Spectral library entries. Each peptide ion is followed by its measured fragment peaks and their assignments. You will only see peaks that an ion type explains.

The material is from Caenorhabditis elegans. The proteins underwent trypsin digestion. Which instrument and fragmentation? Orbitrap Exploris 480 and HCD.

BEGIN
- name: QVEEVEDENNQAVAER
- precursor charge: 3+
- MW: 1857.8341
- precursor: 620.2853
175.118[34] <y1>
200.139[30] <a2>
210.122[12] <b2-H2O>
211.106[20] <b2-NH3>
227.065[12] <int. ED-H2O>
228.135[11] <b2>
229.117[9] <int. VE>
241.080[11] <int. EE-H2O>
245.075[12] <int. ED>
259.091[20] <int. EE>
304.160[20] <y2>
340.153[32] <b3-NH3>
358.163[18] <y3-NH3>
375.196[79] <y3>
468.204[11] <b4-H2O>
469.195[31] <b4-NH3>
474.263[97] <y4>
486.215[24] <b4>
545.302[100] <y5>
567.271[21] <b5-H2O>
568.258[12] <b5-NH3>
585.284[24] <b5>
656.330[13] <y6-NH3>
673.358[34] <y6>
696.316[9] <b6-H2O>
714.323[12] <b6>
787.395[29] <y7>
812.341[10] <b7-NH3>
829.348[23] <b7>
901.448[18] <y8>
1145.524[11] <y10>
END
Assignment confidence: near certain

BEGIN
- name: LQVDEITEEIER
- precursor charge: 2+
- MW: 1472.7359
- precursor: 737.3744
175.118[10] <y1>
200.138[3] <int. QV-CO>
214.154[6] <a2>
215.102[5] <int. VD>
215.137[2] <int. IT>
225.122[20] <b2-NH3>
228.133[4] <int. QV>
242.148[94] <b2>
245.077[4] <int. DE>
304.160[4] <y2>
326.131[2] <int. VDE-H2O>
341.217[9] <b3>
343.160[2] <int. QVD>
344.141[3] <int. VDE>
358.159[3] <int. DEI>
417.245[5] <y3>
456.246[3] <b4>
457.228[2] <int. VDEI>
472.198[2] <int. QVDE>
546.286[6] <y4>
567.272[2] <y9^2>
585.288[3] <b5>
671.820[11] <y11-H2O^2>
675.326[11] <y5>
776.374[46] <y6>
889.455[25] <y7>
1000.494[4] <y8-H2O>
1001.480[3] <y8-NH3>
1018.497[22] <y8>
1133.526[67] <y9>
1214.576[2] <y10-H2O>
1232.593[100] <y10>
1343.616[9] <y11-NH3>
1360.644[2] <y11>
END
Assignment confidence: near certain

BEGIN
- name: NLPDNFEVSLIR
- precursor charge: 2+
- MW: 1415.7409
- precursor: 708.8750
120.080[11] <imm F>
175.118[9] <y1>
185.092[7] <int. PD-CO>
200.138[93] <a2>
213.086[16] <int. PD>
228.134[15] <b2>
288.202[4] <y2>
327.129[14] <int. PDN>
474.200[2] <int. PDNF>
488.313[15] <y4>
586.311[3] <y10-H2O^2>
586.801[11] <y10-NH3^2>
587.389[15] <y5>
595.312[60] <y10^2>
603.242[3] <int. PDNFE>
702.308[3] <int. PDNFEV>
716.429[25] <y6>
863.500[15] <y7>
977.533[27] <y8>
1092.560[25] <y9>
1172.605[3] <y10-NH3>
1189.615[100] <y10>
END
Assignment confidence: near certain